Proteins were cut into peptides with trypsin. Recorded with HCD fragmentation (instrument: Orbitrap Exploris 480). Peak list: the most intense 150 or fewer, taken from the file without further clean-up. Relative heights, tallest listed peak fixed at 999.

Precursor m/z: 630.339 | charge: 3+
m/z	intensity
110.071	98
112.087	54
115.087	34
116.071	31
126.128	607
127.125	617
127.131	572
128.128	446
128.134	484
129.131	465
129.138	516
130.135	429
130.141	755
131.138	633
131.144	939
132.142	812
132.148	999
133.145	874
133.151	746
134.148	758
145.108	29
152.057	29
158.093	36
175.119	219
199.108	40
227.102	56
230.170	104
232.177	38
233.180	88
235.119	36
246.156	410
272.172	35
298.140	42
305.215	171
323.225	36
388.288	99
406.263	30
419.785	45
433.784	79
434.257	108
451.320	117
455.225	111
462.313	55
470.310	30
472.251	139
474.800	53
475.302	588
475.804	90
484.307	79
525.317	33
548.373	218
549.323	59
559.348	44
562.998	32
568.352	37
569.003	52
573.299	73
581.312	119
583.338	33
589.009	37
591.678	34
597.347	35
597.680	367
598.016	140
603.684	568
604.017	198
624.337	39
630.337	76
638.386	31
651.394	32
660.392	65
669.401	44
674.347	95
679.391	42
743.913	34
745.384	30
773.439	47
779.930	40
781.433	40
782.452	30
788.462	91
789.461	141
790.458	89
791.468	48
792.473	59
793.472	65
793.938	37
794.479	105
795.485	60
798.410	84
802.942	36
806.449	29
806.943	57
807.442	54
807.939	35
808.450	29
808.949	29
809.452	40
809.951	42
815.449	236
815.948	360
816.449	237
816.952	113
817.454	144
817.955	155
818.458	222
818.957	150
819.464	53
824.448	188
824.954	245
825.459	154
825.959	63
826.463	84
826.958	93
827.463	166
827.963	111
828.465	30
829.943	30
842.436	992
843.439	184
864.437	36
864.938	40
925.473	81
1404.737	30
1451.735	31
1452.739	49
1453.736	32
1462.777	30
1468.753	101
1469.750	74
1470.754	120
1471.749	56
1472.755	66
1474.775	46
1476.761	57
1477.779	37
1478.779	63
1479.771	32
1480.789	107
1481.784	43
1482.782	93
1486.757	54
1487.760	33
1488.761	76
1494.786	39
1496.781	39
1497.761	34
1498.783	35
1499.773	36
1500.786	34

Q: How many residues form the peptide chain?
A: Number of residues: 11.

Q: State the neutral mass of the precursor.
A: Multiplying (m/z − 1.00728) by 3 gives a neutral mass of 1887.995 Da.

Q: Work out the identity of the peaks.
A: {"175.119": "y1 +R", "246.156": "y2 +A", "472.251": "y4 +PE", "573.299": "y5 +T", "674.347": "y6 +T", "745.384": "y7 +A", "842.436": "y8 +P", "434.257": "b1 +(+304.21)-E", "433.784": "b2++ +K(+304.21)", "158.093": "y1-NH3", "455.225": "y4-NH3", "925.473": "y9-H3PO4", "679.391": "y10-H3PO4++", "475.302": "b3-H3PO4++", "559.348": "b5-H3PO4++", "660.392": "b7-H3PO4++", "773.439": "b9-H3PO4++", "406.263": "a1", "597.680": "precursor-H3PO4+++", "624.337": "precursor-H2O+++", "630.337": "precursor+++", "298.140": "internal PEA", "112.087": "immonium R-NH3", "305.215": "tag ion", "126.128": "reporter", "127.125": "reporter", "127.131": "reporter", "128.128": "reporter", "128.134": "reporter", "129.131": "reporter", "129.138": "reporter", "130.135": "reporter", "130.141": "reporter", "131.138": "reporter", "131.144": "reporter", "132.142": "reporter", "132.148": "reporter", "133.145": "reporter", "133.151": "reporter", "134.148": "reporter", "475.804": "b3-H3PO4++ isotope", "598.016": "precursor-H3PO4+++ isotope", "843.439": "y8 isotope"}

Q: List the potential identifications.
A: {"(+304.21)-EK(+304.21)T(+79.97)PATTPEAR": 0.99}